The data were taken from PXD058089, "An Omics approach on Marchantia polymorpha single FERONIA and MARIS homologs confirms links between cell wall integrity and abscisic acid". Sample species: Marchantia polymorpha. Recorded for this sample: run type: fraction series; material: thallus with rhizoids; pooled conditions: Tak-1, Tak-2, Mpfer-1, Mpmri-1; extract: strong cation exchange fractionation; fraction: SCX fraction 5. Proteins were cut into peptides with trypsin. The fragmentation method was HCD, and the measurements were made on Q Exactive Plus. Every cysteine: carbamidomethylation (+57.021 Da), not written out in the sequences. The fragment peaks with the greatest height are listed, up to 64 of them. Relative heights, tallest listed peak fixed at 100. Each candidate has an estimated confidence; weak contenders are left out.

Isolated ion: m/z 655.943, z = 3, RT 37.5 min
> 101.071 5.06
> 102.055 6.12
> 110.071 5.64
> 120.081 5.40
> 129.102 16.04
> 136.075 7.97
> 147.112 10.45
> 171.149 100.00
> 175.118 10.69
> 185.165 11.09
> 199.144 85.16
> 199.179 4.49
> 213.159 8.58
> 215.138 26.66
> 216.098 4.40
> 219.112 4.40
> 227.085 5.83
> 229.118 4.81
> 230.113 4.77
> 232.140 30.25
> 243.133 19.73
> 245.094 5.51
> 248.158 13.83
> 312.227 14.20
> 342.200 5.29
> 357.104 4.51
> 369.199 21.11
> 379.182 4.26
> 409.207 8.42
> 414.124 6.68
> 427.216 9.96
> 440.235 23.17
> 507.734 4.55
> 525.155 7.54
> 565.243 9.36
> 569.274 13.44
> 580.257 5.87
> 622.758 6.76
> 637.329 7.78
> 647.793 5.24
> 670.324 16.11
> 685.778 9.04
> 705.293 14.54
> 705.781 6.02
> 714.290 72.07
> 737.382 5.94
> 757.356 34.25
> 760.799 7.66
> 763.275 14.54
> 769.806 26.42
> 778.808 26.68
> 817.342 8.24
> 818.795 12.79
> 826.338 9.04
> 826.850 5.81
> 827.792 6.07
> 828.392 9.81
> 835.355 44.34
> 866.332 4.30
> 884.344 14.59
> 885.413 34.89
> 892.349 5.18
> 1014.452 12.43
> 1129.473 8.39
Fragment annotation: y1 +R at 175.118, y2 +G at 232.140, y3 +H at 369.199, y4 +A at 440.235, y5 +E at 569.274, y6 +T at 670.324, y7 +S at 757.356, y7 2+ at 379.182, y8 +A at 828.392, y9 +G at 885.413, y10 +E at 1014.452, y10 2+ at 507.734, y11 +D at 1129.473, y11 2+ at 565.243, y12 2+ +D at 622.758, y15 2+ +GGS[+79.9663] at 763.275, y16 2+ +E at 827.792, y17 2+ +L at 884.344, b2 +VV at 199.144, b3 +L at 312.227, y14-H3PO4 2+ at 685.778, y15-H3PO4 2+ at 714.290, y16-H3PO4 2+ at 778.808, y16-H2O 2+ at 818.795, y17-H3PO4 2+ at 835.355, a2 at 171.149, internal VL-CO at 185.165, internal VL at 213.159, internal LE-CO at 215.138, internal GAS at 216.098, internal LE at 243.133, internal VLE at 342.200, imm E at 102.055, imm H at 110.071
Putative peptide: VVLEGGS[+79.9663]DDEGASTEAHGR (95%)
Modifications: phosphorylation on S7
Elemental formula: C75H121N24O36P
Theoretical neutral mass: 1964.8113 Da
Matched intensity: 75%
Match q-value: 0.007
Observed mass: 1964.807 Da